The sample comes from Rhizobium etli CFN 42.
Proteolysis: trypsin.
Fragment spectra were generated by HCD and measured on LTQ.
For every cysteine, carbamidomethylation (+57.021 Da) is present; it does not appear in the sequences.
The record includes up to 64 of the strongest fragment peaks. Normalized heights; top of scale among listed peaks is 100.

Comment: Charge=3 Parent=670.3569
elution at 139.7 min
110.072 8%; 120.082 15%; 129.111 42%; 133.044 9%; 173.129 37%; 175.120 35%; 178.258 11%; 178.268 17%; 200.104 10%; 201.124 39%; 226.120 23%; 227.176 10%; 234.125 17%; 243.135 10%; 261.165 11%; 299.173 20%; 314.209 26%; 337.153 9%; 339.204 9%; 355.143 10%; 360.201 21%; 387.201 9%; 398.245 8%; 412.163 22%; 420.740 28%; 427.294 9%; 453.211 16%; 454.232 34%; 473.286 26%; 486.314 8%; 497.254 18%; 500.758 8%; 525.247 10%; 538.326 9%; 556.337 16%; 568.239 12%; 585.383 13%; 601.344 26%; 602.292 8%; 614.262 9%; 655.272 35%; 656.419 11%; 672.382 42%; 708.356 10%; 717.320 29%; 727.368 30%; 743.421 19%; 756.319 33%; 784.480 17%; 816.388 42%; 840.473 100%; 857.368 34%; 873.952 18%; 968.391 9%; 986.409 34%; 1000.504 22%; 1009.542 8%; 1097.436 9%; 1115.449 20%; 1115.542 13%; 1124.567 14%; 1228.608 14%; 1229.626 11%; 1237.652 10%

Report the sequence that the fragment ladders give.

Precursor neutral mass is 2008.049 Da (m/z 670.3569, charge state 3+).

y-ion ladder, read starting at the C-terminus, from H2O plus a proton (19.018):
y1 175.120: +156.102 = R
y3 360.201: +185.081 = a gap, perhaps A + N, or G + Q
y4 473.286: +113.085 = L/I
y5 601.344: +128.058 = Q
y6 672.382: +71.038 = A
y7 743.421: +71.039 = A
y8 840.473: +97.052 = P
y9 1000.504: +160.031 = C(+57.02)
y10 1115.542: +115.038 = D
y11 1228.608: +113.066 = L/I
Subtract the last y ion from the whole peptide (MH+): 780.45 = residues not identified by this step

The b ions, taken from the N-terminus, build up from a proton (1.007):
b2 201.124: +200.117 = a gap, perhaps L/I + S, or T + V
b3 314.209: +113.085 = L/I
b4 427.294: +113.085 = L/I
b5 556.337: +129.043 = E

Across the two ladders, b 556.337 to the complement of y 1228.608: 225.12 = a gap, perhaps P + Q

Combined: [gap 200.117]LLE[gap 225.12]LDCPAAQL[gap 185.081]R. These steps give only the mass of each gap. L = Leu or Ile.

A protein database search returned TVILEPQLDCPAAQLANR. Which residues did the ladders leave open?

TV accounts for the 200.117 gap (calc. 200.116).
PQ accounts for the 225.12 gap (calc. 225.111).
AN accounts for the 185.081 gap (calc. 185.080).
Its calculated mass is 2008.041 Da, and the precursor gives 2008.049.

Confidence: 99%
Explained peaks:
ion	m/z
imm(C(cam))	133.044
a(2)	173.129
y(1)	175.120
int. AQ	200.104
b(2)	201.124
int. PQ	226.120
int. IL	227.176
int. LE	243.135
int. LAN	299.173
b(3)	314.209
int. PQL	339.204
y(3)	360.201
y(8) 2+	420.740
b(4)	427.294
int. PQLD	454.232
y(4)	473.286
y(9) 2+	500.758
b(5)-H2O	538.326
b(5)	556.337
y(5)	601.344
int. PQLDC	614.262
y(6)	672.382
y(13) 2+	727.368
y(7)	743.421
y(8)	840.473
y(9)	1000.504
y(10)	1115.542
y(11)	1228.608